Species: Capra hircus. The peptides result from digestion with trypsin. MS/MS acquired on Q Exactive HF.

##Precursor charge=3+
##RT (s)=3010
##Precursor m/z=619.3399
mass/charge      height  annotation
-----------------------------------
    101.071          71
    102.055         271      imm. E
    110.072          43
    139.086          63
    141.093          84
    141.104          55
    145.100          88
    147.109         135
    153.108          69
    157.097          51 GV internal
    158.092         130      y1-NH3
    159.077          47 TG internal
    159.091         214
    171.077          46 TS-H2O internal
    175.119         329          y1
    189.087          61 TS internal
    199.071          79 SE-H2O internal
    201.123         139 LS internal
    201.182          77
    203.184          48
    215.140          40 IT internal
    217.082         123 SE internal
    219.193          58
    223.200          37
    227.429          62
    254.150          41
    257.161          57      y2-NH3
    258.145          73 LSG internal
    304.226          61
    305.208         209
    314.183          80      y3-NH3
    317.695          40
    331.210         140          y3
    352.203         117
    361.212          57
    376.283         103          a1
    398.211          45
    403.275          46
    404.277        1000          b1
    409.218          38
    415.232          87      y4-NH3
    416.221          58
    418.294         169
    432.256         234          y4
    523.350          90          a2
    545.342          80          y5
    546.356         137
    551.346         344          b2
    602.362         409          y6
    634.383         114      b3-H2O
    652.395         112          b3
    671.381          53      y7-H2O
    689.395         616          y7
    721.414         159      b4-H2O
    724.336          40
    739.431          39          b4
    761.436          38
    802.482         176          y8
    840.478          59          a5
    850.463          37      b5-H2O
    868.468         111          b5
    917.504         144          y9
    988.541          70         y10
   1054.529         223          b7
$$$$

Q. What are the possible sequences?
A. (itraq8)-VFTSEADLSGITGVR
Confidence: 99%
Next best: n/a